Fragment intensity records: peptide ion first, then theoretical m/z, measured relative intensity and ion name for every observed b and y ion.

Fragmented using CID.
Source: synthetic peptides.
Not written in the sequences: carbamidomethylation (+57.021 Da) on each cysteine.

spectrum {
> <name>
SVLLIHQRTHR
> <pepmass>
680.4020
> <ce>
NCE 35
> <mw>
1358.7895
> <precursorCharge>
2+
M/Z,INTENSITY [%],Ion
300.192,25.4,b(3)
312.178,12.0,y(2)
332.213,3.9,b(6)^2
349.196,2.8,y(5)^2
396.242,4.1,b(7)^2
413.226,33.2,y(3)
413.276,33.2,b(4)
474.268,5.8,y(7)^2
474.293,5.8,b(8)^2
526.360,13.2,b(5)
530.810,10.6,y(8)^2
569.327,10.5,y(4)
587.352,18.4,y(9)^2
593.346,16.8,b(10)^2
663.419,100.0,b(6)
697.385,5.0,y(5)
791.477,11.9,b(7)
834.444,13.6,y(6)
947.528,20.1,y(7)
947.578,20.1,b(8)
1048.626,9.1,b(9)
1060.612,2.3,y(8)
1173.696,92.7,y(9)
1185.685,82.3,b(10)
}

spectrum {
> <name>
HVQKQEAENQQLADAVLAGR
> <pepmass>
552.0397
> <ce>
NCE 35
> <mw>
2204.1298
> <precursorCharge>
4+
M/Z,INTENSITY [%],Ion
165.101,0.1,b(4)^3
175.119,2.3,y(1)
183.100,1.0,b(3)^2
208.634,2.4,y(4)^2
232.140,19.3,y(2)
237.135,0.5,b(2)
247.148,0.4,b(4)^2
250.801,0.4,b(6)^3
258.169,5.0,y(5)^2
274.480,0.6,b(7)^3
293.687,3.0,y(6)^2
303.178,50.4,y(3)
311.177,22.6,b(5)^2
351.201,3.4,y(7)^2
365.193,1.6,b(3)
375.698,1.7,b(6)^2
398.195,5.5,b(10)^3
411.217,1.3,b(7)^2
416.262,88.3,y(4)
440.881,24.4,b(11)^3
443.261,8.5,y(9)^2
475.738,2.0,b(8)^2
478.576,41.7,b(12)^3
507.291,2.7,y(10)^2
515.330,42.8,y(5)
532.760,22.1,b(9)^2
540.597,25.4,b(14)^3
564.276,64.7,b(15)^3
571.320,1.9,y(11)^2
586.367,10.3,y(6)
597.299,52.2,b(16)^3
614.322,2.5,y(17)^3
621.347,2.7,b(5)
628.341,1.5,y(12)^2
634.994,100.0,b(17)^3
657.008,19.1,y(18)^3
660.818,47.2,b(11)^2
677.680,8.3,b(19)^3
690.031,3.7,y(19)^3
692.863,2.4,y(13)^2
701.394,25.2,y(7)
717.360,31.2,b(12)^2
728.381,2.8,y(14)^2
750.389,1.4,b(6)
752.879,19.9,b(13)^2
772.431,17.4,y(8)
792.902,1.3,y(15)^2
810.392,37.7,b(14)^2
821.426,0.9,b(7)
845.911,71.6,b(15)^2
856.932,0.4,y(16)^2
885.515,5.1,y(9)
895.445,51.1,b(16)^2
951.987,4.4,b(17)^2
987.506,0.1,b(18)^2
1013.574,0.1,y(10)
1016.016,0.3,b(19)^2
1320.629,0.1,b(11)
}

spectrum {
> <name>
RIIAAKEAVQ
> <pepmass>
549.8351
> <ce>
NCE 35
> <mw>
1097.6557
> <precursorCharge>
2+
M/Z,INTENSITY [%],Ion
246.145,18.1,y(2)
263.179,0.1,b(5)^2
270.192,5.5,b(2)
317.182,2.8,y(3)
323.182,0.2,y(6)^2
327.227,4.6,b(6)^2
383.277,64.3,b(3)
391.748,25.6,b(7)^2
415.243,0.2,y(8)^2
427.266,23.8,b(8)^2
446.225,6.5,y(4)
454.314,61.0,b(4)
476.801,87.5,b(9)^2
525.351,100.0,b(5)
574.320,9.4,y(5)
645.357,4.2,y(6)
653.446,60.3,b(6)
716.394,4.9,y(7)
782.488,37.0,b(7)
829.478,2.7,y(8)
853.525,46.5,b(8)
942.562,5.3,y(9)
952.594,73.4,b(9)
}

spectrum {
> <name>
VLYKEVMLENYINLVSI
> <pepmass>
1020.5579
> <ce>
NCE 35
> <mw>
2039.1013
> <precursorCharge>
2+
M/Z,INTENSITY [%],Ion
318.202,1.3,y(3)
376.223,1.3,b(3)
431.286,0.9,y(4)
504.318,2.8,b(4)
545.329,3.1,y(5)
553.302,0.5,b(9)^2
610.323,0.9,b(10)^2
633.361,7.0,b(5)
658.413,2.2,y(6)
691.855,2.6,b(11)^2
732.429,22.0,b(6)
748.397,6.0,b(12)^2
805.418,18.2,b(13)^2
821.477,4.6,y(7)
861.960,100.0,b(14)^2
863.470,56.6,b(7)
911.495,57.3,b(15)^2
914.482,4.9,y(15)^2
935.520,12.6,y(8)
955.011,21.6,b(16)^2
971.024,1.9,y(16)^2
976.554,45.8,b(8)
1064.562,9.9,y(9)
1105.596,34.0,b(9)
1177.646,8.8,y(10)
1219.639,9.1,b(10)
1308.687,7.9,y(11)
1382.702,8.2,b(11)
1407.755,0.6,y(12)
1495.786,15.3,b(12)
1536.798,0.9,y(13)
1609.829,4.0,b(13)
1664.893,0.5,y(14)
1722.913,6.0,b(14)
1821.982,1.6,b(15)
1827.956,0.1,y(15)
1909.014,0.1,b(16)
1941.040,0.1,y(16)
}

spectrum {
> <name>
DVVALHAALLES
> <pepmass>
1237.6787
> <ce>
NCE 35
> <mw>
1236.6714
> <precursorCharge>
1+
M/Z,INTENSITY [%],Ion
348.177,0.1,y(3)
385.208,1.3,b(4)
461.261,0.2,y(4)
498.292,2.3,b(5)
532.298,0.3,y(5)
603.335,0.4,y(6)
635.351,18.0,b(6)
706.388,29.1,b(7)
740.394,8.0,y(7)
777.425,48.3,b(8)
853.478,2.4,y(8)
890.509,84.4,b(9)
924.515,2.2,y(9)
1003.594,79.8,b(10)
1023.583,1.5,y(10)
1122.652,3.5,y(11)
1132.636,100.0,b(11)
}

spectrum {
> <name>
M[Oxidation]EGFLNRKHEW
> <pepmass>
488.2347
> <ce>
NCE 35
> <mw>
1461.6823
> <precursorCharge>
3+
M/Z,INTENSITY [%],Ion
205.097,6.2,y(1)
236.103,0.1,y(3)^2
277.085,7.5,b(2)
300.150,0.3,y(4)^2
334.107,4.1,b(3)
334.140,4.1,y(2)
432.705,2.0,b(7)^2
435.222,3.7,y(6)^2
471.199,15.7,y(3)
491.764,4.1,y(7)^2
496.753,3.4,b(8)^2
565.282,19.1,b(9)^2
565.299,19.1,y(8)^2
593.809,100.0,y(9)^2
594.259,60.9,b(5)
629.803,12.4,b(10)^2
658.331,22.7,y(10)^2
708.302,0.4,b(6)
755.395,0.3,y(5)
864.403,0.2,b(7)
869.438,0.2,y(6)
982.522,0.2,y(7)
992.498,0.9,b(8)
}

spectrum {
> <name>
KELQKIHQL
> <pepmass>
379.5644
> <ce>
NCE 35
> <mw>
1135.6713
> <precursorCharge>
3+
M/Z,INTENSITY [%],Ion
132.102,12.1,y(1)
186.118,0.4,b(3)^2
199.113,1.0,y(3)^2
250.147,2.7,b(4)^2
255.655,11.8,y(4)^2
258.145,2.1,b(2)
260.160,22.2,y(2)
319.703,6.8,y(5)^2
370.737,47.9,b(6)^2
371.229,23.2,b(3)
383.732,2.1,y(6)^2
397.219,14.7,y(3)
439.266,100.0,b(7)^2
440.274,32.5,y(7)^2
499.287,6.9,b(4)
503.296,43.1,b(8)^2
504.795,93.6,y(8)^2
510.303,26.1,y(4)
627.382,4.7,b(5)
638.398,7.0,y(5)
740.466,0.1,b(6)
766.457,1.1,y(6)
877.525,0.5,b(7)
879.541,0.2,y(7)
}

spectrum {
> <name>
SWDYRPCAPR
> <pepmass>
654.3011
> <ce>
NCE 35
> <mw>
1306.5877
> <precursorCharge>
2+
M/Z,INTENSITY [%],Ion
272.172,1.7,y(2)
274.119,2.0,b(2)
300.650,1.3,y(5)^2
343.209,1.2,y(3)
378.700,2.6,y(6)^2
389.146,2.0,b(3)
403.185,0.4,b(6)^2
460.232,100.0,y(7)^2
483.200,0.6,b(7)^2
503.239,1.1,y(4)
517.745,3.5,y(8)^2
518.719,1.5,b(8)^2
552.209,1.3,b(4)
567.245,1.3,b(9)^2
600.292,21.0,y(5)
708.310,5.5,b(5)
756.393,0.6,y(6)
805.363,0.4,b(6)
919.457,0.6,y(7)
965.393,1.2,b(7)
1034.484,0.5,y(8)
1036.431,3.4,b(8)
1133.483,2.4,b(9)
}